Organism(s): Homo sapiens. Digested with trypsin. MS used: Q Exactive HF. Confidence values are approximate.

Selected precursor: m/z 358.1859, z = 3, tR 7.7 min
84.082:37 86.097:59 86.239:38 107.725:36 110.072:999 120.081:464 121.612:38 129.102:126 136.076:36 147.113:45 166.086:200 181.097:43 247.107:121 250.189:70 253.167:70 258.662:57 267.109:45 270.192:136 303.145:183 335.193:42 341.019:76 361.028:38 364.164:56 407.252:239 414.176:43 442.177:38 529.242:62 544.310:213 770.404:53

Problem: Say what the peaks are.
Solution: y1 at 166.086; y2 at 303.145; y4 at 529.242; b2 at 270.192; b3 at 407.252; b4 at 544.310; b6 at 770.404; y3-H2O at 414.176; b2-NH3 at 253.167; internal EH at 267.109; internal HPE at 364.164; immonium L/I at 86.097; immonium H at 110.072; immonium F at 120.081

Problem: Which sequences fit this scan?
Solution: IRHHPEHF, probability 0.99

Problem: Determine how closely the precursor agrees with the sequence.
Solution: The m/z calculates to 358.1860, so the error is -0.3 ppm.

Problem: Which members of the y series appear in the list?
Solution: y1, y2 and y4.

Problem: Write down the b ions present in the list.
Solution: b2, b3, b4 and b6.

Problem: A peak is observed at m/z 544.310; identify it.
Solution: m/z 544.310 is due to b4, that is, the first 4 residues (IRHH), charge 1+.